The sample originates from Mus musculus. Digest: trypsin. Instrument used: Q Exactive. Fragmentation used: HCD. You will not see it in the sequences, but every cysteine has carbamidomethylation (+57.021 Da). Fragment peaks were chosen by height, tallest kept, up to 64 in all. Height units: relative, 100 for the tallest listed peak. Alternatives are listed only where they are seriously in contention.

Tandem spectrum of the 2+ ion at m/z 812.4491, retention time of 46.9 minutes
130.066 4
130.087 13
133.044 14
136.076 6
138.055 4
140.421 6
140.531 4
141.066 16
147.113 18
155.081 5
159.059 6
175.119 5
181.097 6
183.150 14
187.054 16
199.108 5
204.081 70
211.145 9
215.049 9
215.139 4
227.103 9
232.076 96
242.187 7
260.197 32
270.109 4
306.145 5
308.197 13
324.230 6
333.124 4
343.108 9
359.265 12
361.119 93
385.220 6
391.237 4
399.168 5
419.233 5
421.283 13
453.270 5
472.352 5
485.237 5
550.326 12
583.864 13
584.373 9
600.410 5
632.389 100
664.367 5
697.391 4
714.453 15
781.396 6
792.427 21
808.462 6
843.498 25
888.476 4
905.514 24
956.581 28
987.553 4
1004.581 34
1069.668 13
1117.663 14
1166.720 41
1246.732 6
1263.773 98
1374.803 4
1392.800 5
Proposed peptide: CAEPPLLENQLVLK, firm, 99%
Modified residues: only the fixed ones; Molecular formula: C72H122N18O22S; Calculated mass: 1622.8702 Da; Precursor mass error: +8.3 ppm; Bonds covered: 12 of 13; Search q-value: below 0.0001; Protein: Sushi, von Willebrand factor type A, EGF and pentraxin domain-containing protein 1 (Svep1, A2AVA0); Residues: 2322-2335; Protein's organism: Mus musculus
Marked peaks:
* 130.087 = y1-NH3
* 133.044 = a1
* 147.113 = y1
* 183.150 = internal-PL-CO
* 199.108 = internal-EP-CO
* 204.081 = a2
* 211.145 = internal-PL
* 227.103 = internal-EP
* 232.076 = b2
* 242.187 = y2-H2O
* 260.197 = y2
* 308.197 = internal-PPL
* 324.230 = internal-PLL
* 333.124 = a3
* 343.108 = b3-H2O
* 359.265 = y3
* 361.119 = b3
* 421.283 = internal-PPLL
* 453.270 = internal-PLLE
* 472.352 = y4
* 485.237 = internal-LENQ
* 550.326 = internal-PPLLE
* 583.864 = y10^2
* 600.410 = y5
* 632.389 = y11^2
* 664.367 = internal-PPLLEN
* 714.453 = y6
* 781.396 = b7
* 843.498 = y7
* 956.581 = y8
* 1069.668 = y9
* 1166.720 = y10
* 1263.773 = y11
* 1374.803 = y12-H2O